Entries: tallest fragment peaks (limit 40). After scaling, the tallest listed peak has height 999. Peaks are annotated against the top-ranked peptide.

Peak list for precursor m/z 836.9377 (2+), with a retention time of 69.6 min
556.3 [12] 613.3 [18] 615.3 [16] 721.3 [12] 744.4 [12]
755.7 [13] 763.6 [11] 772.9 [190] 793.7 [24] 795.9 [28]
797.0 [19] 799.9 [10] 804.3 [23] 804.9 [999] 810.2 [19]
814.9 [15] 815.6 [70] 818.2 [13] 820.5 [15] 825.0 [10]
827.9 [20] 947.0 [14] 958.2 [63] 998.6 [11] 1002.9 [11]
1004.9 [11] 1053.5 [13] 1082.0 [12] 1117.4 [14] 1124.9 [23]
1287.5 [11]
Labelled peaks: prec-H2O++ = 827.9
Candidate sequences: {"(tmt)-GVGLGP(ox)GPM(ox)GLM(ox)GPR": "15%", "(tmt)-GVGLGP(ox)GPMGLM(ox)GP(ox)R": "5%", "(tmt)-GVGLGP(ox)GPM(ox)GLMGP(ox)R": "5%"}
The doubt is over which residue is modified.

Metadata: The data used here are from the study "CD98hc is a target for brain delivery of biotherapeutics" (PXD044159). The sample was obtained from Homo sapiens. Cleavage enzyme: trypsin. These are CID spectra acquired on Orbitrap Fusion. Fragment masses are of low resolution, good to about 0.5 m/z.